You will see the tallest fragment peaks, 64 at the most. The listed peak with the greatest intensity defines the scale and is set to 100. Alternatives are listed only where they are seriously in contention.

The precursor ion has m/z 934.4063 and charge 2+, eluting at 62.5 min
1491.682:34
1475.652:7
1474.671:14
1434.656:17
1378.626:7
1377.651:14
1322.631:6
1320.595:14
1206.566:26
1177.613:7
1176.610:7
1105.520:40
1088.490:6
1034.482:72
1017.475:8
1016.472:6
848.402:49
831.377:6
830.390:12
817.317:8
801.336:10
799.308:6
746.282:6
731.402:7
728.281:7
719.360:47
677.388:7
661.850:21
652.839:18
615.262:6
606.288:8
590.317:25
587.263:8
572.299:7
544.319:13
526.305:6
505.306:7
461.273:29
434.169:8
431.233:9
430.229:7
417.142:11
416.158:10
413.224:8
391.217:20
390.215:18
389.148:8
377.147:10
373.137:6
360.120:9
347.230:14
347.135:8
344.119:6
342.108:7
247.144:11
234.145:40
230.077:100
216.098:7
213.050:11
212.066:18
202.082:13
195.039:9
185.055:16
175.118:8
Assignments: 202.082 a2; 212.066 b2-H2O; 213.050 b2-NH3; 216.098 internal NT; 230.077 b2; 234.145 y2; 347.230 y3; 360.120 b3-NH3; 373.137 internal EEN; 377.147 b3; 416.158 b4-H2O; 417.142 b4-NH3; 434.169 b4; 461.273 y4; 590.317 y5; 719.360 y6; 746.282 b8-NH3; 817.317 b9-NH3; 830.390 y7-H2O; 831.377 y7-NH3; 848.402 y7; 1016.472 y8-H2O; 1017.475 y8-H2O+i; 1034.482 y8; 1088.490 y9-NH3; 1105.520 y9; 1206.566 y10; 1434.656 y13; 1491.682 y14
Ranked matches:
* DNFGGGNTAWEEENLSK 0.99
Modifications: none
Chemical formula: C79H114N22O31
Mass error: -2.1 ppm
Matched intensity: 65%
Neutral mass: 1866.798 Da
Stretches of unproven order: D1-N2, G5-N7, S16-K17

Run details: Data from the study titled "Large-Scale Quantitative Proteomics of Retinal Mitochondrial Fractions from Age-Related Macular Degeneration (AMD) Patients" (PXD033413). The sample derives from Homo sapiens. Recorded for this sample: material: retinal pigment epithelium, organelle-enriched fraction; clinical group: no AMD (Minnesota Grading System stage 1). enzyme=trypsin. Analysis was carried out on Orbitrap Fusion Lumos.